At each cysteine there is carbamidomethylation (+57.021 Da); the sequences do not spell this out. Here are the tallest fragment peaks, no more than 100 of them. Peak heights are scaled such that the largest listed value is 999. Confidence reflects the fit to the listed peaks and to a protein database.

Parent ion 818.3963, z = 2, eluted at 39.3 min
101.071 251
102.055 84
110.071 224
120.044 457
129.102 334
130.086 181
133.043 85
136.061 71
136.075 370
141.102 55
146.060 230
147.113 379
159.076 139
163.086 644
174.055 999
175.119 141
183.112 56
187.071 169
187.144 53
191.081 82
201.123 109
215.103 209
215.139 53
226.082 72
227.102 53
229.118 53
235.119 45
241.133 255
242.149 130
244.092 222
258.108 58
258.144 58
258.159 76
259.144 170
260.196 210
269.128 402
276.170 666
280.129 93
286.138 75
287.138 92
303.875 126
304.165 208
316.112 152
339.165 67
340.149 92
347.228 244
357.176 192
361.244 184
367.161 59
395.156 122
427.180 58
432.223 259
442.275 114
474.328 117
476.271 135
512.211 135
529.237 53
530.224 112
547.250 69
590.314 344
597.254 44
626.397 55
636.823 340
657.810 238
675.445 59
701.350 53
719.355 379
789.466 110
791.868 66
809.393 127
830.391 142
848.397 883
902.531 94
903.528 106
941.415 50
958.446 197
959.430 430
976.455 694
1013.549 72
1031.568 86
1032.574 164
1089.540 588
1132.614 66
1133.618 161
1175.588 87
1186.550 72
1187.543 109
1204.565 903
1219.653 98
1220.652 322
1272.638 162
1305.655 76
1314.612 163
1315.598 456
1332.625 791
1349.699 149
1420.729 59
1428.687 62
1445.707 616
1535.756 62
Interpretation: W[+3.9949]LQDLQEENESLK (0.90)
Modifications: oxidation to kynurenine on W1; Elemental formula: C70H110N18O27; Calculated mass: 1634.7788 Da; Precursor mass error: -0.4 ppm; Cleavages seen: 12 of 12; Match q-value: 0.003; Source protein: Kinectin (KTN1, Q86UP2); Position in protein: 896-908; Precursor neutral mass: 1634.778 Da; Order not fixed by the main ion series: none
Peak identities: 1204.565 -> y10, 848.397 -> y7, 1332.625 -> y11, 976.455 -> y8, 276.170 -> a2, 163.086 -> a1, 1445.707 -> y12, 1089.540 -> y9, 1315.598 -> y11-NH3, 959.430 -> y8-NH3, 147.113 -> y1, 719.355 -> y6, 590.314 -> y5, 129.102 -> y1-H2O, 432.223 -> b3, 101.071 -> Imm-Q, 347.228 -> y3, 657.810 -> y11-H2O++, 244.092 -> int. QD, 260.196 -> y2, 304.165 -> b2, 958.446 -> y8-H2O, 357.176 -> int. LQD, 130.086 -> y1-NH3, 1314.612 -> y11-H2O, 830.391 -> y7-H2O, 476.271 -> y4, 242.149 -> int. LQ, 809.393 -> precursor-H2O++, 530.224 -> b4-NH3, 1187.543 -> y10-NH3, 201.123 -> int. SL, 102.055 -> Imm-E, 1186.550 -> y10-H2O, 547.250 -> b4, 1428.687 -> y12-NH3, 258.108 -> int. QE, 183.112 -> int. SL-H2O, 229.118 -> int. DL, 529.237 -> b4-H2O, 701.350 -> y6-H2O

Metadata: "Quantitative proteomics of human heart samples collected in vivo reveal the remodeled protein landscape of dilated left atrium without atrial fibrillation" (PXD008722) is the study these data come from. This one is from Homo sapiens. Conditions of this sample: material: right atrium biopsy; clinical group: mitral valve regurgitation; fraction: 11. Enzyme: trypsin. MS2 spectra: HCD, acquired on Q Exactive.